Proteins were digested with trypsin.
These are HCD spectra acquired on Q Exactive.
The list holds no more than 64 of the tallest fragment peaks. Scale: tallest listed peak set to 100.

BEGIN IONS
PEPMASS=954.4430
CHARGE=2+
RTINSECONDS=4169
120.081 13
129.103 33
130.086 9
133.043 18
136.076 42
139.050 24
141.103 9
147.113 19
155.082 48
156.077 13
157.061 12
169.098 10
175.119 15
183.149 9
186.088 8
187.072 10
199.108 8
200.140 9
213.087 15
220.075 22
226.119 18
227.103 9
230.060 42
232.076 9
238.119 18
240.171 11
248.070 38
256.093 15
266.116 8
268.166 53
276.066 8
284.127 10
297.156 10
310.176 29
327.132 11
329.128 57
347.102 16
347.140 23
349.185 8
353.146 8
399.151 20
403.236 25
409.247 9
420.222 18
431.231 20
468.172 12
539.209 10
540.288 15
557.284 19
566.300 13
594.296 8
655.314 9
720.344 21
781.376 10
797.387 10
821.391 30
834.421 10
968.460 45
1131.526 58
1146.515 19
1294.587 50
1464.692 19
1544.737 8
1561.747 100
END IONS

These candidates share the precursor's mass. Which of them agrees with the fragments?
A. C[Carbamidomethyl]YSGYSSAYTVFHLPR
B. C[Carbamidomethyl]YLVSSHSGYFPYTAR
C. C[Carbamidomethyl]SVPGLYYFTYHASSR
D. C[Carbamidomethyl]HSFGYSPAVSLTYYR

Answer: C, C[Carbamidomethyl]SVPGLYYFTYHASSR. Number of matched b and y ions: 1 for A, 1 for B, 14 for C and 1 for D.

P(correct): 99%
Peak labels:
120.081,immonium F
133.043,a1
136.076,immonium Y
155.082,internal PG
175.119,y1
220.075,a2
230.060,b2-H2O
248.070,b2
268.166,internal PGL
329.128,b3-H2O
347.140,b3
349.185,y3
420.222,y4
431.231,internal PGLY
557.284,y5
594.296,internal PGLYY
720.344,y6
781.376,y13++
821.391,y7
968.460,y8
1131.526,y9
1294.587,y10
1464.692,y12
1561.747,y13